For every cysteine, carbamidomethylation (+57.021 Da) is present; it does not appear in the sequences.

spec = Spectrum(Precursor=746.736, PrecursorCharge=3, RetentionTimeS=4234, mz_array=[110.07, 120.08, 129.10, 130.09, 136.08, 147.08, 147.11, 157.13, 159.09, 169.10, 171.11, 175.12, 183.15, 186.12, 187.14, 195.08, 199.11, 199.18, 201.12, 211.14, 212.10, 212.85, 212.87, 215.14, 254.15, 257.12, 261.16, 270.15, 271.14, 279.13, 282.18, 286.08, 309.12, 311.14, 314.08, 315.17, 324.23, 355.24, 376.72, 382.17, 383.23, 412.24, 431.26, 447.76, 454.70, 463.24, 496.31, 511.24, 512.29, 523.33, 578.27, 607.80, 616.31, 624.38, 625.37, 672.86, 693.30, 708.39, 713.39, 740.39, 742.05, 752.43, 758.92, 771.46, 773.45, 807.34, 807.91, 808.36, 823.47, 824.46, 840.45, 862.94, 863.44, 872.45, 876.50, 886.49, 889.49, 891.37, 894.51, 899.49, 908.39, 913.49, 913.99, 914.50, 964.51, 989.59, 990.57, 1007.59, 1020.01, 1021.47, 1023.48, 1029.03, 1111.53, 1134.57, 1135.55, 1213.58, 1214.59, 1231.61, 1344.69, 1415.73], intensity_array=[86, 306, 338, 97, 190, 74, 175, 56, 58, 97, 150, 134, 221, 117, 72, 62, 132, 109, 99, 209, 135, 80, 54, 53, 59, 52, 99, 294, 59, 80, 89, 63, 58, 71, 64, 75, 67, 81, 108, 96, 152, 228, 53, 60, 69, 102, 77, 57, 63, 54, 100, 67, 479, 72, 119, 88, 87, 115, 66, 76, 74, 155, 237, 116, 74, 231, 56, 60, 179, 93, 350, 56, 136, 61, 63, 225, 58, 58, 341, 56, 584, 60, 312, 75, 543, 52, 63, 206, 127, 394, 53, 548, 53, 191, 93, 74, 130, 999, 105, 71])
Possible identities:
1) TPALLQQAALPLLTNDDCKR (confident, 98%)
Chemical formula: C96H164N28O31S
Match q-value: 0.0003
Protein: chymotrypsin (ctrb.1, Q7SX97)
Residues: 169-188
Species: Danio rerio
Neutral mass: 2237.186 Da
Cleavage: one end was not made by the enzyme
Order not fixed by the main ion series: T1-P2, C18-K19
Ions assigned: 175.12 y(1) | 463.24 y(3) | 578.27 y(4) | 693.30 y(5) | 807.34 y(6) | 908.39 y(7) | 454.70 y(7)++ | 1021.47 y(8) | 511.24 y(8)++ | 1134.57 y(9) | 1231.61 y(10) | 616.31 y(10)++ | 1344.69 y(11) | 672.86 y(11)++ | 1415.73 y(12) | 199.11 b(2) | 270.15 b(3) | 383.23 b(4) | 496.31 b(5) | 624.38 b(6) | 752.43 b(7) | 823.47 b(8) | 894.51 b(9) | 1007.59 b(10) | 891.37 y(7)-NH3 | 1214.59 y(10)-NH3 | 607.80 y(10)-NH3++ | 862.94 y(15)-H2O++ | 863.44 y(15)-NH3++ | 876.50 b(9)-H2O | 989.59 b(10)-H2O | 990.57 b(10)-NH3 | 171.11 a(2) | 355.24 a(4) | 169.10 int. PA | 183.15 int. LP-CO | 187.14 int. LT-CO | 211.14 int. LP | 215.14 int. LT | 257.12 int. QQ | 271.14 int. QAA | 282.18 int. PAL | 324.23 int. LPL | 523.33 int. PALLQ

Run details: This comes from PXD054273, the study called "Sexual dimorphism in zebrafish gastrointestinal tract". Sampled organism(s): Danio rerio. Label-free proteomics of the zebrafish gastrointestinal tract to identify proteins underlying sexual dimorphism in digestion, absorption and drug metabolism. Sample conditions: material: gastrointestinal tract. Protein digestion was performed with trypsin. The fragmentation method was HCD, and the measurements were made on Q Exactive HF.